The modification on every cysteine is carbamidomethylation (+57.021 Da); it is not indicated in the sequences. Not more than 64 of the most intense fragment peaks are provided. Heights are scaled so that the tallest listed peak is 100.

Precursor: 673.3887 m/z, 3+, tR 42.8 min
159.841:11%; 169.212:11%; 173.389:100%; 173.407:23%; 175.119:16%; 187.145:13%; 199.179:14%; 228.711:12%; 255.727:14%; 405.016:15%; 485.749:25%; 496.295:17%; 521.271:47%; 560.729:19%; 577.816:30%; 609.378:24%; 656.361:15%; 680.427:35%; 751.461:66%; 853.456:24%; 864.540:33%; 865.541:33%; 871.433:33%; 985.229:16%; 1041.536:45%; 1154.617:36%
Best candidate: RAAEAGVTDVALIAALALHR
Confidence in the match: 90%
PTMs: none
Molecular formula: C88H152N28O26
Theoretical neutral mass: 2017.1433 Da
Mass error: +0.5 ppm
Bond coverage: 9 of 19
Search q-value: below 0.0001
Source protein: LarA-like N-terminal domain-containing protein (FEAC_14380, A0A0D8FUL5)
Location: 107-126
Organism: Ferrimicrobium acidiphilum
Measured neutral mass: 2017.144 Da
Order not fixed by the main ion series: R1-D9, A17-H19
Annotation:
159.841:11% <?>; 169.212:11% <?>; 173.389:100% <?>; 173.407:23% <?>; 175.119:16% <y1>; 187.145:13% <?>; 199.179:14% <?>; 228.711:12% <?>; 255.727:14% <?>; 405.016:15% <?>; 485.749:25% <b10 2+>; 496.295:17% <y4>; 521.271:47% <b11 2+>; 560.729:19% <?>; 577.816:30% <b12 2+>; 609.378:24% <y5>; 656.361:15% <?>; 680.427:35% <y6>; 751.461:66% <y7>; 853.456:24% <?>; 864.540:33% <y8>; 865.541:33% <y8 13C>; 871.433:33% <b9>; 985.229:16% <?>; 1041.536:45% <b11>; 1154.617:36% <b12>

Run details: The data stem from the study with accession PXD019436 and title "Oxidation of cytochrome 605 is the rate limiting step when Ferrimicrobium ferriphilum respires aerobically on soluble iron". The sample was sourced from Ferrimicrobium acidiphilum DSM 19497. Proteolytic enzyme: trypsin. Instrument: Orbitrap Fusion; fragmentation: HCD.